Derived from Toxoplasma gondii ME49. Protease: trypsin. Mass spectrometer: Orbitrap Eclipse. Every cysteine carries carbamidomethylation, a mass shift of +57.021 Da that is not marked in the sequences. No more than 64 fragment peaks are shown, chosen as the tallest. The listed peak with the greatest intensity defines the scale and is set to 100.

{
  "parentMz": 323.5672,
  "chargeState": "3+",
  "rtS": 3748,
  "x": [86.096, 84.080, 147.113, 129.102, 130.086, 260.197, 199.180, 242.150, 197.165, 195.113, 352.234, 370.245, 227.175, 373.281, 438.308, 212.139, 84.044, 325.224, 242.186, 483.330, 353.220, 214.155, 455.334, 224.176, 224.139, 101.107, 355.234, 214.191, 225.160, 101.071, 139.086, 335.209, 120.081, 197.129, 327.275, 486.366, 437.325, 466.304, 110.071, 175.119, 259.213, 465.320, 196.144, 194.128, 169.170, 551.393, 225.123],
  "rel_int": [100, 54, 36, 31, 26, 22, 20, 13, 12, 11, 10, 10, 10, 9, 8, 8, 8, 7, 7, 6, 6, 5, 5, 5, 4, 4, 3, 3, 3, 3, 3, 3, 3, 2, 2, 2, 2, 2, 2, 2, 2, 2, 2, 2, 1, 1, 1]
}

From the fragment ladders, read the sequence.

At charge 3+, a precursor m/z of 323.5672 gives a neutral mass of 967.680 Da.

y-ion ladder, read starting at the C-terminus, from H2O plus a proton (19.018):
y1 147.113: +128.095 = K
y2 260.197: +113.084 = L/I
y3 373.281: +113.084 = L/I
y4 486.366: +113.085 = L/I
Subtracting the last y ion from MH+: 482.32 = a stretch of undetermined residues

b ions read from the N-terminal end; the starting point is a proton (1.007):
b2 242.186: +241.179 = possibly K + L/I
b3 370.245: +128.059 = Q
b4 483.330: +113.085 = L/I

Reading, N- to C-terminus: {241.179}QLLLLK (unresolved stretches are given as masses). L stands for leucine or isoleucine, which have the same mass.

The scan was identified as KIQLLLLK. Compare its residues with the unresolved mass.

- KI: calculated 241.179, observed 241.179
Total: 967.679 Da calculated, 967.680 Da from the precursor.

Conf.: firm, 99%
Labelled peaks:
m/z 84.044: Imm-Q-NH3
m/z 84.080: Imm-K-NH3
m/z 86.096: Imm-L/I
m/z 101.071: Imm-Q
m/z 101.107: a1+
m/z 129.102: y1-H2O+
m/z 130.086: y1-NH3+
m/z 147.113: y1+
m/z 199.180: int LL-CO
m/z 214.155: int IQ-CO
m/z 214.191: a2+
m/z 224.176: b2-H2O+
m/z 225.160: b2-NH3+
m/z 227.175: int LL
m/z 242.150: int IQ
m/z 242.186: b2+
m/z 260.197: y2+
m/z 352.234: b3-H2O+
m/z 353.220: b3-NH3+
m/z 355.234: int IQL
m/z 370.245: b3+
m/z 373.281: y3+
m/z 455.334: a4+
m/z 465.320: b4-H2O+
m/z 466.304: b4-NH3+
m/z 483.330: b4+
m/z 486.366: y4+